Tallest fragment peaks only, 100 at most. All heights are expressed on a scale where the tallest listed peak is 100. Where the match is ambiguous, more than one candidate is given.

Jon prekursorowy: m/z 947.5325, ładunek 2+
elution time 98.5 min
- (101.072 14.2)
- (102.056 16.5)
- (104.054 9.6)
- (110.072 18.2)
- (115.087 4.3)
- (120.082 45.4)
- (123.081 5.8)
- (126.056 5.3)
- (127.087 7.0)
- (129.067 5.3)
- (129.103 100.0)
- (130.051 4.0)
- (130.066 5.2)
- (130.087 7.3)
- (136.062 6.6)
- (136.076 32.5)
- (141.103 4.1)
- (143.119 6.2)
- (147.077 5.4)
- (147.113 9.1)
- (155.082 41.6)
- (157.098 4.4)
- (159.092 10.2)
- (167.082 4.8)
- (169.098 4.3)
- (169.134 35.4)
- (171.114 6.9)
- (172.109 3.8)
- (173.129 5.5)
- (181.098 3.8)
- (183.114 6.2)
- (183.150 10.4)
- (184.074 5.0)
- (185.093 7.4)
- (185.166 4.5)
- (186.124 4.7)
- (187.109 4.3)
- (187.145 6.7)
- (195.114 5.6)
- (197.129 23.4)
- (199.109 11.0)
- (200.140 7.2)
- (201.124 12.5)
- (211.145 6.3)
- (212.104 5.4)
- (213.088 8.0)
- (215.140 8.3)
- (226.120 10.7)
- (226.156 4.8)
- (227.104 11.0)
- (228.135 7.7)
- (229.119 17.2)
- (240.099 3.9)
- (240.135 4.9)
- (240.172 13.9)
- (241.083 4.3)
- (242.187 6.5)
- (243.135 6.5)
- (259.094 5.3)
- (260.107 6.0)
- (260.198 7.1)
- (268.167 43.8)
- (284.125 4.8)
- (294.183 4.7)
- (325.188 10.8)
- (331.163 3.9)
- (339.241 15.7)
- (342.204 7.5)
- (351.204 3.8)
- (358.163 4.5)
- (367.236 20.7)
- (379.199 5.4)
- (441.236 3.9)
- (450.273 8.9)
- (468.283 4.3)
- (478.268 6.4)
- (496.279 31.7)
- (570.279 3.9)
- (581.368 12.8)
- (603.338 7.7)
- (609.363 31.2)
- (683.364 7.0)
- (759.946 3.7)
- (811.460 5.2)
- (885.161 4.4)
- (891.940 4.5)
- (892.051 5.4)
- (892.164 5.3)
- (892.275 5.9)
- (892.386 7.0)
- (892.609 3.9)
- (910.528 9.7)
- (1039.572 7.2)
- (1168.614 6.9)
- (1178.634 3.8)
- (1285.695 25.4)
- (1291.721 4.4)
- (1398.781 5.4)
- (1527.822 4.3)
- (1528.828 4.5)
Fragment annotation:
- y5, 603.338
- y11, 1285.695
- y12 +L, 1398.781
- y13 +E, 1527.822
- b2 +PG, 155.082
- b3 +I, 268.167
- b4 +V, 367.236
- b5 +E, 496.279
- b6 +L, 609.363
- b11, 1178.634
- b12 +L, 1291.721
- b14 2+ +KV, 759.946
- y2-H2O, 229.119
- y3-H2O, 358.163
- b5-H2O, 478.268
- a2, 127.087
- a3, 240.172
- a4, 339.241
- a5, 468.283
- a6, 581.368
- IVE internal, 342.204
- ELPT internal, 441.236
- PTLEE internal, 570.279
- PTLEEL internal, 683.364
- imm E, 102.056
- y13 M+1, 1528.828
Proposed peptide: PGIVELPTLEELKVEEV
Est. probability: 99%
Formula: C86H144N18O29
Monoisotopic mass: 1893.0347 Da
Precursor error: +8.3 ppm
Cleavages seen: 8 of 16
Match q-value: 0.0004
Protein match: NADH dehydrogenase [ubiquinone] 1 alpha subcomplex subunit 8 (Ndufa8, Q9DCJ5)
Observed mass: 1893.050 Da
Order not shown by the fragments: P1-G2, P7-E11, K13-V14, E15-V17

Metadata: Sample: Mus musculus. Sample conditions: material: brain; strain: C57BL/KS; genotype: Lepr db/+; health: lean control; time: age 15 weeks. Data were acquired on peptides that had not been treated with a protease. Frag. method: HCD.